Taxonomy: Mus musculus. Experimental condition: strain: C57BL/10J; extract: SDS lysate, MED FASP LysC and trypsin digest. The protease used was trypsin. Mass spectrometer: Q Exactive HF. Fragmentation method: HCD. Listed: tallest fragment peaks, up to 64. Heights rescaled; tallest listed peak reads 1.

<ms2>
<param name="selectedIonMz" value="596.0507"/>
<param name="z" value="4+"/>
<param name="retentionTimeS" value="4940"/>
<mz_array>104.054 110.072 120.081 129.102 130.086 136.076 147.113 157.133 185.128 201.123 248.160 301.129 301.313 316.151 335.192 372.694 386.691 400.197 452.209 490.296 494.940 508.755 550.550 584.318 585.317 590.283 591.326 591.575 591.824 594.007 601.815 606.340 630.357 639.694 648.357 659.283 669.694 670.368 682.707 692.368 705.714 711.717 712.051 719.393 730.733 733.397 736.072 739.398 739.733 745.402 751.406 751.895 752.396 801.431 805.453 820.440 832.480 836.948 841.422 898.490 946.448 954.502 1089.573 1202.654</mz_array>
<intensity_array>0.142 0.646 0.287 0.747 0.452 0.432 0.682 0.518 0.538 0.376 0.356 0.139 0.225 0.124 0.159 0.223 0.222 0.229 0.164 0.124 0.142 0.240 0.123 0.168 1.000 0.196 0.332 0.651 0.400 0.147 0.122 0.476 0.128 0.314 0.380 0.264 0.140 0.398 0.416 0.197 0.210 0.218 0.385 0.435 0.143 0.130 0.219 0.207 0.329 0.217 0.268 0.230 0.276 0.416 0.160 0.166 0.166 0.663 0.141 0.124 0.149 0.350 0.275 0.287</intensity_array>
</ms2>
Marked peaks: M immonium (104.054), H immonium (110.072), y1-H2O (129.102), y1-NH3 (130.086), Y immonium (136.076), y1 (147.113), LSD internal (316.151), b6^2 (386.691), b7^2 (452.209), y4 (490.296), b8^2 (508.755), b9^2 (590.283), y10^2 (601.815), b5 (659.283), y6 (692.368), y7 (805.453), b15^2 (946.448)
Peptide: YSRDHLMLYPYHLSDIMVK
Match confidence: 99%
Could also be: none
Mods: none
Monoisotopic mass: 2380.1708 Da
Mass error: +1.2 ppm
Matched intensity: 26%
Cleavages seen: 9 of 18
Source protein: Protein FAM91A1 (Fam91a1, Q3UVG3)
Residues: 70-88
Organism: Mus musculus
Neutral mass: 2380.174 Da